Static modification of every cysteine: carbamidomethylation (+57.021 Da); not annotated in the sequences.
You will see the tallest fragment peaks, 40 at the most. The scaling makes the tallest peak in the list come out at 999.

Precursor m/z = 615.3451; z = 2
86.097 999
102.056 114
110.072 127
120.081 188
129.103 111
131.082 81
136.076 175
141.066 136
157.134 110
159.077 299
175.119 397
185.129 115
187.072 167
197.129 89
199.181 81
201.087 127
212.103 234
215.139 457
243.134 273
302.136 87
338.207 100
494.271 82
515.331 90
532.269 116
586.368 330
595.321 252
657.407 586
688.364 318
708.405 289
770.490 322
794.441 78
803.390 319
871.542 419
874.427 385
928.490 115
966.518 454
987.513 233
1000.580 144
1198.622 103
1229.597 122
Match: GTAETLAAQLVR
Confidence: 0.99
Modified residues: none
Molecular formula: C52H92N16O18
Precursor mass error: -1.5 ppm
Share of listed intensity explained: 56%
Backbone bonds with an ion: 8 of 11
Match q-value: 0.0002
Protein: Tyrocidine synthase 3 (tycC3, A0ABY3YY77)
Position in protein: 1421-1432
Species: Streptomyces rimosus
Observed mass: 1228.676 Da
Stretches of unproven order: G1-T2, Q9-V11
Marked peaks: 175.119 is y1 | 515.331 is y4 | 586.368 is y5 | 657.407 is y6 | 770.490 is y7 | 871.542 is y8 | 1000.580 is y9 | 159.077 is b2 | 141.066 is b2-18 | 212.103 is b3-18 | 131.082 is a2 | 157.134 is LA-28 internal | 185.129 is LA internal | 197.129 is TL-18 internal | 201.087 is AE internal | 215.139 is TL internal | 302.136 is TAE internal | 86.097 is Imm-L/I | 102.056 is Imm-E

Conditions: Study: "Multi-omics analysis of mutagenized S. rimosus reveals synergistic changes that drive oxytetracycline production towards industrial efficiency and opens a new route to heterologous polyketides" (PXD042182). Origin (species): Streptomyces rimosus subsp. rimosus. Protein cleavage by trypsin. MS/MS acquired on Q Exactive HF. Peaks come from MaxQuant's processed lists, in which most multiply charged fragments are given as 1+.